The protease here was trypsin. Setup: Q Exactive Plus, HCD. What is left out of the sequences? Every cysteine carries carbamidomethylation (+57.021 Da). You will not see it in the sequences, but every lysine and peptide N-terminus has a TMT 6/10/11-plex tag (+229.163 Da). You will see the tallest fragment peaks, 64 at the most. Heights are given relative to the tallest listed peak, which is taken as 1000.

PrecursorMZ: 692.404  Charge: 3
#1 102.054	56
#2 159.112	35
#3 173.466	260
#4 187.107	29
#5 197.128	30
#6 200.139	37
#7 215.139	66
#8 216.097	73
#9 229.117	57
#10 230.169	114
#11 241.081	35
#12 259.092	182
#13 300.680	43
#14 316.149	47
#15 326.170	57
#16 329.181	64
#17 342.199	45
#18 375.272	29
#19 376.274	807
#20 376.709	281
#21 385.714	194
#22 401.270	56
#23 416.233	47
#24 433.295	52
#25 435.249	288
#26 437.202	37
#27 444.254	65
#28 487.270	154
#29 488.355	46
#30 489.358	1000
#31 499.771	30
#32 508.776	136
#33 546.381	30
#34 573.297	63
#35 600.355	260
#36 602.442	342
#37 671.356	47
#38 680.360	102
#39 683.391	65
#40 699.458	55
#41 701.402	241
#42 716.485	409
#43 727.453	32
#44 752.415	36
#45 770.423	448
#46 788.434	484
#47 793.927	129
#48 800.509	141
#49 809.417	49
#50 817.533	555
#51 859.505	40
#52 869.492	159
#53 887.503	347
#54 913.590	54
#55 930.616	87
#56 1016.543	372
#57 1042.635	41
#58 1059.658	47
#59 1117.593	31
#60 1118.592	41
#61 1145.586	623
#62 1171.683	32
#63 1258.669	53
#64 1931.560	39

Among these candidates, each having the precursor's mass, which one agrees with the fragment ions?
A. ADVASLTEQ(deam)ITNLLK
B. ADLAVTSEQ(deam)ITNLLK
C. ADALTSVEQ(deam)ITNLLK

ADALTSVEQ(deam)ITNLLK, option C. Number of matched b and y ions: 12 for A, 13 for B and 16 for C.

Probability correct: 99%
Assignments:
E immonium	102.054
internal SV-CO	159.112
internal SV	187.107
internal LT-H2O	197.128
internal LT	215.139
internal TN	216.097
internal VE	229.117
intact tag	230.169
internal EQ(deam)-H2O	241.081
internal EQ(deam)	259.092
internal SVE	316.149
internal ITN	329.181
y1	376.274
b2	416.233
b3	487.270
y2	489.358
b4	600.355
y3	602.442
b5-H2O	683.391
y4-NH3	699.458
b5	701.402
y4	716.485
b6-H2O	770.423
b6	788.434
y5-NH3	800.509
y5	817.533
a7	859.505
b7-H2O	869.492
b7	887.503
y6-NH3	913.590
y6	930.616
b8	1016.543
y7-NH3	1042.635
y7	1059.658
a9	1117.593
a9 iso1	1118.592
b9	1145.586
y8-NH3	1171.683
b10	1258.669